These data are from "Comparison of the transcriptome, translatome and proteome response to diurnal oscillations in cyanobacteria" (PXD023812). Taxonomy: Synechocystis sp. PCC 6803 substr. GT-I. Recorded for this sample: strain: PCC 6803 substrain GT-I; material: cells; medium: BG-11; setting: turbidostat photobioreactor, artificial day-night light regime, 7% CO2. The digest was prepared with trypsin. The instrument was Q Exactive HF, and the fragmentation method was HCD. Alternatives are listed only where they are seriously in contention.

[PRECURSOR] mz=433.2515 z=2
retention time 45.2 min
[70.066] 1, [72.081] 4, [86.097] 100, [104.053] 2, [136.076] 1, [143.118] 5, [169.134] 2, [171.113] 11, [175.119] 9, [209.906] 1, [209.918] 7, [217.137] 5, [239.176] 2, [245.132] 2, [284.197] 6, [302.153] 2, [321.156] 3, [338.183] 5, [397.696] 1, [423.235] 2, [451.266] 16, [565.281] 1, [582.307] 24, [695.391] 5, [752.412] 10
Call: LGLMLYR (prob. 99%)
Molecular formula: C40H68N10O9S
Calculated monoisotopic mass: 864.4891 Da
Precursor mass error: -0.8 ppm
Intensity explained: 91%
Measured neutral mass: 864.488 Da
Stretches of unproven order: none
Assignments: 86.097: imm. L/I, 104.053: imm. M, 136.076: imm. Y, 143.118: a2, 171.113: b2, 175.119: y1, 217.137: int(LM-CO), 245.132: int(LM), 284.197: b3, 302.153: int(GLM), 321.156: y2-NH3, 338.183: y2, 451.266: y3, 565.281: y4-NH3, 582.307: y4, 695.391: y5, 752.412: y6